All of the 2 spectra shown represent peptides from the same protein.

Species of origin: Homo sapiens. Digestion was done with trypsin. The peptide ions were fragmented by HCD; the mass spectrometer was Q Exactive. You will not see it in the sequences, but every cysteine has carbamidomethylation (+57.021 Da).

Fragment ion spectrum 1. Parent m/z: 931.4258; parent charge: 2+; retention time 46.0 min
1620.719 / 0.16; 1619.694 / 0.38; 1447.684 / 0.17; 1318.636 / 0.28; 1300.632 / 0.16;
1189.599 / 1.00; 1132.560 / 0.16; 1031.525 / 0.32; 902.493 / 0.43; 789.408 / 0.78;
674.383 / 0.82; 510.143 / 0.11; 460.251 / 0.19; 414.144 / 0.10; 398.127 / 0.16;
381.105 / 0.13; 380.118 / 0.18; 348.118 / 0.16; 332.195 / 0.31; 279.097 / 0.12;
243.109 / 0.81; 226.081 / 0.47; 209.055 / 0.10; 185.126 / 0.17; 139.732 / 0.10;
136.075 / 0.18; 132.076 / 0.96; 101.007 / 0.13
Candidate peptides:
1) NQGDEEGTEIDTLQFR[+10.0083] [confident, 99%]
Peak labels: 185.126 y1, 226.081 b2-NH3, 243.109 b2, 332.195 y2, 398.127 b4-NH3, 460.251 y3, 674.383 y5, 789.408 y6, 902.493 y7, 1031.525 y8, 1189.599 y10, 1300.632 y11-H2O, 1318.636 y11, 1447.684 y12

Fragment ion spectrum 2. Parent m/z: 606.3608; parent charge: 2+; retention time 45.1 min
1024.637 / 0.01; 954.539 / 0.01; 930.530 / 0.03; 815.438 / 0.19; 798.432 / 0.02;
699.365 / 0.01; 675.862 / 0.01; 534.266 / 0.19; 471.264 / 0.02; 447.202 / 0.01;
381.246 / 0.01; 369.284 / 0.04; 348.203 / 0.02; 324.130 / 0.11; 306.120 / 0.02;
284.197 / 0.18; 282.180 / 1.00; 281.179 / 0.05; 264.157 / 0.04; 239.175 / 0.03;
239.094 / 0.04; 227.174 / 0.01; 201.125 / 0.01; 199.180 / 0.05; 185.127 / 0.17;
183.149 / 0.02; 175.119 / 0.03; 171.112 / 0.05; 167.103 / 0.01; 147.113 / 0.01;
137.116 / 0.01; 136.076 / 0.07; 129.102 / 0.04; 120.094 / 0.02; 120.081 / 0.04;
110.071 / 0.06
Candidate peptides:
1) LGLIPIHADPR[+10.0083] [probable, 95%]
Peak labels: 110.071 imm H, 171.112 b2, 185.127 y1, 199.180 int LI-CO, 227.174 int LI, 282.180 y2, 284.197 b3, 324.130 int HAD, 348.203 int PIH, 381.246 int GLIP, 534.266 int PIHAD, 815.438 y7

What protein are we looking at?
DNA-directed RNA polymerases I and III subunit RPAC1 (POLR1C, O15160).

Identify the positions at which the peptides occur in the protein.
LGLIPIHADPR (110-120), NQGDEEGTEIDTLQFR (126-141).

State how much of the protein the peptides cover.
Residues covered: 27; residues in the protein: 346; coverage: 8%.